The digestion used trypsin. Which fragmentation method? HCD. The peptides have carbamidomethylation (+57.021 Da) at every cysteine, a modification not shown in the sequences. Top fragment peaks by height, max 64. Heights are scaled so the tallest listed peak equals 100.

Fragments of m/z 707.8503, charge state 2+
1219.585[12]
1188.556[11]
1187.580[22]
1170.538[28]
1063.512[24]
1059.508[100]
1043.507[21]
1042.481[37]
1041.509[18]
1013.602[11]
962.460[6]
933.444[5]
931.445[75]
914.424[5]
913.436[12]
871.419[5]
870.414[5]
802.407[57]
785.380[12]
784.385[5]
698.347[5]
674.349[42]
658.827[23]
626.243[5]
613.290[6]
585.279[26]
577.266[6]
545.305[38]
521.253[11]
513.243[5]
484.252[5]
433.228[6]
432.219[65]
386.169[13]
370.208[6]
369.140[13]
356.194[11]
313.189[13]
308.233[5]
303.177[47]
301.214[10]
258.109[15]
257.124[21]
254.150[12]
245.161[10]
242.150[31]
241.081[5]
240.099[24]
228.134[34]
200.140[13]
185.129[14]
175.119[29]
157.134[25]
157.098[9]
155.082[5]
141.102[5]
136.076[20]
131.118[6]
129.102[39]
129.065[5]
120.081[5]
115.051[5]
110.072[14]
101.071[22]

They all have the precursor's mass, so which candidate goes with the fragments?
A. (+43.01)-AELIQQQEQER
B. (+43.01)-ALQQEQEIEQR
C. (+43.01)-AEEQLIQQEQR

B
Counting the matched b and y ions gives 3 for A, 13 for B and 4 for C.

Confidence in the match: 0.99
Identified fragments: 1059.508 = y8 | 931.445 = y7 | 432.219 = y3 | 802.407 = y6 | 303.177 = y2 | 674.349 = y5 | 545.305 = y4 | 1042.481 = y8-NH3 | 228.134 = b2 | 242.150 = internal LQ | 175.119 = y1 | 1170.538 = y9-NH3 | 585.279 = y9-H2O++ | 240.099 = internal QE-H2O | 101.071 = Q immonium | 257.124 = internal QQ | 1041.509 = y8-H2O | 258.109 = internal QE | 386.169 = internal QQE | 200.140 = a2 | 913.436 = y7-H2O | 785.380 = y6-NH3 | 521.253 = y8-H2O++ | 356.194 = b3 | 370.208 = internal LQQ | 613.290 = b5 | 914.424 = y7-NH3 | 484.252 = b4 | 115.051 = b1